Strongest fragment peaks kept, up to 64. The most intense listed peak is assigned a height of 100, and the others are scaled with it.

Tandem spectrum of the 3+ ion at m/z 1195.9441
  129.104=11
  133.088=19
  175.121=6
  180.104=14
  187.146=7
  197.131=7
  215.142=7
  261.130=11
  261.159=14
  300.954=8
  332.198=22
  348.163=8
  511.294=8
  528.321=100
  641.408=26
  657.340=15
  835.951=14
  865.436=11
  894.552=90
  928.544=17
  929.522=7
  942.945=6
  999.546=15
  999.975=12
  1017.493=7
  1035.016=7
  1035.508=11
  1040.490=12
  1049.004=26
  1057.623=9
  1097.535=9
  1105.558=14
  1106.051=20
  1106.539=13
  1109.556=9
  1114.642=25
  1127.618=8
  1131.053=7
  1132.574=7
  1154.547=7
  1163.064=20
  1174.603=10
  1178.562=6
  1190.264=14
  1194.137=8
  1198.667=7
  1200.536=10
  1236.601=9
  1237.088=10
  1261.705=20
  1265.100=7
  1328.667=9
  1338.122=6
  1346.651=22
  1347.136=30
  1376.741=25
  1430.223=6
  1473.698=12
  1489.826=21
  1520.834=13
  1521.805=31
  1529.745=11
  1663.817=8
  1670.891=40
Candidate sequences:
  LM(ox)SPSPVHYGDKPNENTNVIDFGYPGVLPVANK 90%
Modifications: oxidation on M2; Formula: C161H245N41O50S; Calculated mass: 3584.7610 Da; Precursor mass error: +13.8 ppm; Explained intensity: 54%; Backbone bonds with an ion: 13 of 32; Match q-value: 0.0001
Annotated peaks: 129.104 (y1-H2O), 197.131 (b2-CH4SO), 261.130 (b2), 261.159 (y2), 332.198 (y3), 348.163 (b3), 511.294 (y5-NH3), 528.321 (y5), 641.408 (y6), 865.436 (b8), 894.552 (y9), 1040.490 (b19-NH3^2), 1049.004 (b19^2), 1057.623 (y10), 1114.642 (y11), 1154.547 (b21-NH3^2), 1163.064 (b21^2), 1190.264 (parent-NH3^3), 1236.601 (b22^2), 1261.705 (y12), 1265.100 (b23^2), 1338.122 (b24-NH3^2), 1346.651 (b24^2), 1376.741 (y13), 1489.826 (y14), 1529.745 (b28^2)

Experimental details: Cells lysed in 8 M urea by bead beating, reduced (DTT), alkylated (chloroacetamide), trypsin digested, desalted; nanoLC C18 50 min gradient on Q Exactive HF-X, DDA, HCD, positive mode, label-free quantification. Proteolytic enzyme: trypsin. Fragmentation was carried out by HCD, with Q Exactive HF-X as the instrument.